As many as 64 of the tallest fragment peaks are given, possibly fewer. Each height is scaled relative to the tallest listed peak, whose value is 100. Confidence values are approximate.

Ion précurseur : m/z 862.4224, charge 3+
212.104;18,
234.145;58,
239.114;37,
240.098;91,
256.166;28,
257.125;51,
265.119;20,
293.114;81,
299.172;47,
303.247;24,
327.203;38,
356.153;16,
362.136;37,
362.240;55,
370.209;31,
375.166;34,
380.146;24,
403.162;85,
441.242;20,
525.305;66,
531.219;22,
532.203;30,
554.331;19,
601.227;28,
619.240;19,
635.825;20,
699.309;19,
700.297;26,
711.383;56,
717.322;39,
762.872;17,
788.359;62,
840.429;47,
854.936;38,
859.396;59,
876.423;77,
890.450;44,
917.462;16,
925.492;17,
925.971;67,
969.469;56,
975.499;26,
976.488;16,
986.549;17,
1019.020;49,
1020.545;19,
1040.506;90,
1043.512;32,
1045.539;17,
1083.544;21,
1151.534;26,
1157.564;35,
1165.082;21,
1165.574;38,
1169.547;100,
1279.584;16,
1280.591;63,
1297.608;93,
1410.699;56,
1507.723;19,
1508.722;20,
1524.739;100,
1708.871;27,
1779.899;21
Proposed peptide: QQYESVAAK(+56.03)NLQEAEEWYKSK (prob. 0.90)
Molecular formula: C115H173N29O39
Theoretical neutral mass: 2584.2445 Da
Precursor mass error: +0.3 ppm
Share of listed intensity explained: 85%
Cleavages seen: 18 of 20
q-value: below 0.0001
Taxon: Homo sapiens
Assigned peaks: y2 234.145, b2-H2O 239.114, b2-NH3 240.098, internal AK(+56.03) 256.166, b2 257.125, internal YE-CO 265.119, internal YE 293.114, internal K(+56.03)N 299.172, internal AAK(+56.03) 327.203, internal YES-H2O 362.136, y3 362.240, internal AK(+56.03)N 370.209, internal YES 380.146, b3-NH3 403.162, y4 525.305, b4-H2O 531.219, b4-NH3 532.203, b5-NH3 619.240, b11-H2O++ 635.825, y5 711.383, b6-H2O 717.322, y12++ 762.872, b7-H2O 788.359, y6 840.429, y13++ 854.936, b8-H2O 859.396, y14++ 890.450, y15-NH3++ 917.462, y15++ 925.971, y7 969.469, y16++ 975.499, y17++ 1019.020, y8 1040.506, b9-H2O 1043.512, y18++ 1083.544, y9-H2O 1151.534, b10-H2O 1157.564, y19++ 1165.082, y19++ iso1 1165.574, y9 1169.547, y10-NH3 1280.591, y10 1297.608, y11 1410.699, y12-NH3 1507.723, y12-NH3 iso1 1508.722, y12 1524.739, y13 1708.871, y14 1779.899

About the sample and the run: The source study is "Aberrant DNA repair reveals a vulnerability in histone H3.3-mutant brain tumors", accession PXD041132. Source species: Homo sapiens. Conditions of this sample: strain: U2OS; material: cells (histone gel bands from total extract). The proteins were cleaved with trypsin. These are HCD spectra acquired on Q Exactive HF.